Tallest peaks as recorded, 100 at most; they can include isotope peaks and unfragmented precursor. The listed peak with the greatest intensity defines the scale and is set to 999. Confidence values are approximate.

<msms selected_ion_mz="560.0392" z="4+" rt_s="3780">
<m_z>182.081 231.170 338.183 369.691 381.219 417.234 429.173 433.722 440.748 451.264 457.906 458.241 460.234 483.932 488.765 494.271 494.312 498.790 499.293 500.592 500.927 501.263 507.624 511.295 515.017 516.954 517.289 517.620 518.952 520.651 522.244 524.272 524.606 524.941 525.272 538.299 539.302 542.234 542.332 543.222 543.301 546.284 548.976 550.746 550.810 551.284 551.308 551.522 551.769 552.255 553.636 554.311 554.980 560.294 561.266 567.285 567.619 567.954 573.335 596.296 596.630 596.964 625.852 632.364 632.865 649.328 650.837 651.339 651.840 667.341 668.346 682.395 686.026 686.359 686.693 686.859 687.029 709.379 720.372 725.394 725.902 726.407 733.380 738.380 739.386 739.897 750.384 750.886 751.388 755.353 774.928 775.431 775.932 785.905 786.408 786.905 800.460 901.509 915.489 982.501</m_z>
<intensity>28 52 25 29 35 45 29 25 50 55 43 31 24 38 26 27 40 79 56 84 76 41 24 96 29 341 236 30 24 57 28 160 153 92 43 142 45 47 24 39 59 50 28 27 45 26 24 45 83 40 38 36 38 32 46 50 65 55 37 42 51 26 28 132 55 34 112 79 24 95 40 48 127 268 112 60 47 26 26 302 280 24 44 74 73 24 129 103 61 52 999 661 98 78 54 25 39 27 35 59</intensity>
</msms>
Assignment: AEKVSDRGLC[Carbamidomethyl]AIAQAESLRY - fairly high
Mods: carbamidomethylation on C10
Mass error: +0.3 ppm
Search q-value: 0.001
Taxon: Chlamydomonas reinhardtii
Precursor neutral mass: 2236.128 Da
Residues the ladder does not order: A1-I12
Labelled peaks: 182.081 y1, 338.183 y2, 369.691 y6^2+, 433.722 y7^2+, 451.264 y3, 457.906 b13^3+, 458.241 int(LC[Carbamidomethyl]AI), 460.234 y8-H2O^2+, 500.592 b14^3+, 500.927 b14^3+ 13C, 501.263 b14^3+ 13C2, 524.272 b15^3+, 524.606 b15^3+ 13C, 524.941 b15^3+ 13C2, 525.272 b15^3+ 13C3, 538.299 y4, 539.302 y4 13C, 567.285 b16^3+, 567.619 b16^3+ 13C, 567.954 b16^3+ 13C2, 596.296 b17^3+, 596.630 b17^3+ 13C, 596.964 b17^3+ 13C2, 649.328 y5-H2O, 650.837 b12^2+, 651.339 b12^2+ 13C, 651.840 b12^2+ 13C2, 667.341 y5, 668.346 y5 13C, 686.026 b19^3+, 686.359 b13^2+, 686.859 b13^2+ 13C, 720.372 y6-H2O, 738.380 y6, 750.384 b14^2+, 750.886 b14^2+ 13C, 751.388 b14^2+ 13C2, 785.905 b15^2+, 786.408 b15^2+ 13C, 786.905 b15^2+ 13C2

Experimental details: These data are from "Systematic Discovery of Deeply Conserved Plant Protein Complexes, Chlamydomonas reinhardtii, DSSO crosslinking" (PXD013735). Origin (species): Chlamydomonas reinhardtii. Conditions of this sample: run type: fraction series; strain: UTEX 90; material: whole-cell native extract; treatment: DSSO crosslinking (0.5 mM, 1 hour); extract: size exclusion chromatography fraction of native extract; fraction: SEC fraction 14. Peptides were produced with chymotrypsin as the protease. The peptide ions were fragmented by CID; the mass spectrometer was Orbitrap Fusion Lumos.